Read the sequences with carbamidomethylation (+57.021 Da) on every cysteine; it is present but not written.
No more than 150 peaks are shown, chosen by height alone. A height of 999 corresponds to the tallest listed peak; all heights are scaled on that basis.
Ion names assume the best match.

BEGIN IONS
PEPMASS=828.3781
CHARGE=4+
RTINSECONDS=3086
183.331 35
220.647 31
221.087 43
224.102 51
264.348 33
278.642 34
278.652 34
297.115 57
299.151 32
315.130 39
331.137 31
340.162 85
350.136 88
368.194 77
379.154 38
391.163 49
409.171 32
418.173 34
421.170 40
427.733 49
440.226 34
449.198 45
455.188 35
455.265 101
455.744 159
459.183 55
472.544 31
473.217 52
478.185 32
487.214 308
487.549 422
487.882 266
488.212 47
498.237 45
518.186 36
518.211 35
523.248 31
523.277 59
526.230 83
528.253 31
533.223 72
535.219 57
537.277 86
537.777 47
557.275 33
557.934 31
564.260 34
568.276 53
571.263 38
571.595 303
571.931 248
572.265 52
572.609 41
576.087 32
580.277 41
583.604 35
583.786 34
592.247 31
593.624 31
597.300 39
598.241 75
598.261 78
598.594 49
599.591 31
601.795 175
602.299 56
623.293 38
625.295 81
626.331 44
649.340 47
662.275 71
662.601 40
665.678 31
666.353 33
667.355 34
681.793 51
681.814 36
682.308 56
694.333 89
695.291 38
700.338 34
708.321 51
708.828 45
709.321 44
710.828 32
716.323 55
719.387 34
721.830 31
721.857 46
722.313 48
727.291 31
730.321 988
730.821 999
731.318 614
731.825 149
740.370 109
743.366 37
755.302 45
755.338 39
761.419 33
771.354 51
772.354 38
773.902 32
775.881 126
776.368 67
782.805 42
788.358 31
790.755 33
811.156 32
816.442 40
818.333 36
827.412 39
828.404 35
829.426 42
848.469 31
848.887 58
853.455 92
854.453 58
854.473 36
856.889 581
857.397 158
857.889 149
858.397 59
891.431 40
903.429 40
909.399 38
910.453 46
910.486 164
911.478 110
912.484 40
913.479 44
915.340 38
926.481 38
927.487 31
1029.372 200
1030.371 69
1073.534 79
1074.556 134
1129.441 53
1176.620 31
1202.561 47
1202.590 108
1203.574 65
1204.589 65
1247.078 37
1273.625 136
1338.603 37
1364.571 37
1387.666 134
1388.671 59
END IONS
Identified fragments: y5 at 623.293; b4 at 455.265; b7 at 626.331; b9 at 740.370; b10 at 853.455; b11 at 910.486; b12 at 1073.534; b13 at 1202.590; b14 at 1273.625; b15 at 1387.666; y10-NH3++ at 535.219; b10 13C at 854.453; b15 13C at 1388.671
Proposed sequence: FPPLGGGGGIGYEANPGVPPATMSGSMMGSDM[+15.9949]VR
Confidence in the match: 0.35
Next best: FPPLGGGGGIGYEANPGVPPATMSGSM[+15.9949]MGSDMVR (prob. 0.20); FPPLGGGGGIGYEANPGVPPATMSGSMM[+15.9949]GSDMVR (prob. 0.15); FPPLGGGGGIGYEANPGVPPATM[+15.9949]SGSMMGSDMVR (prob. 0.15)
The site of the modification is ambiguous.
Source protein: Isoform Short of Splicing factor, proline- and glutamine-rich (SFPQ, P23246-2)
Position in protein: 631-664
Species: Homo sapiens
Measured neutral mass: 3309.483 Da

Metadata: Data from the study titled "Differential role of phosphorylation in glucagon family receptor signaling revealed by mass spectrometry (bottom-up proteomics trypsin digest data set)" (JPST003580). Biological source: Homo sapiens. Experimental condition: strain: FreeStyle 293-F; material: cells; treatment: biotinylated GCGR antagonist; dose: 1 µM; time: 10 min. The proteins were cleaved with trypsin.